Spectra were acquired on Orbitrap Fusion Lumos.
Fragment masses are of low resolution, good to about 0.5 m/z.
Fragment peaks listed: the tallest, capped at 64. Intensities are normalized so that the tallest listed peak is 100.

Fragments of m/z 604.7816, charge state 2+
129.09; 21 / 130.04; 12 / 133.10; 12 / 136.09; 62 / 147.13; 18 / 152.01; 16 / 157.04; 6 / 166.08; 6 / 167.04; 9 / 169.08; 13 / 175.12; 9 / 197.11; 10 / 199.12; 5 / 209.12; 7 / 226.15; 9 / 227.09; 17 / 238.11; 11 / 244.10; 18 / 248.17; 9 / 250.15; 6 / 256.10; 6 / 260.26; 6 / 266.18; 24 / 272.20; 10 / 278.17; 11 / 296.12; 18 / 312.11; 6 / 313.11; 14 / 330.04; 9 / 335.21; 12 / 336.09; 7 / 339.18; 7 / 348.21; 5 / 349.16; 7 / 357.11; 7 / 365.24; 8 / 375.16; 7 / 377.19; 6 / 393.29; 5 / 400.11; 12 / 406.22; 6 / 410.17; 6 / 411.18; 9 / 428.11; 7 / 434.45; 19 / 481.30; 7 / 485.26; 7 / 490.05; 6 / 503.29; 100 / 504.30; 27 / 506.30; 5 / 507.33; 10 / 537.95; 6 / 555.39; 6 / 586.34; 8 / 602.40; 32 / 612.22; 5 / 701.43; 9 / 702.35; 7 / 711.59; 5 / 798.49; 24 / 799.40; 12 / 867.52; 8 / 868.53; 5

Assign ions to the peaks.
147.13 -> y1 +K | 244.10 -> y2 +P | 411.18 -> y3 +S[Phospho] | 555.39 -> b5 | 798.49 -> b7 +QD | 129.09 -> y1-H2O | 227.09 -> y2-NH3 | 313.11 -> y3-H3PO4 | 393.29 -> y3-H2O | 428.11 -> y4-H3PO4 | 867.52 -> b8-H3PO4 | 312.11 -> a3 | 799.40 -> b7 isotope

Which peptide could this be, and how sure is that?
1. ELPSKQDS[Phospho]PK [very strong]

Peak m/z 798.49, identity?
The ion b7 accounts for m/z 798.49: the first 7 residues (ELPSKQD), charge 1+.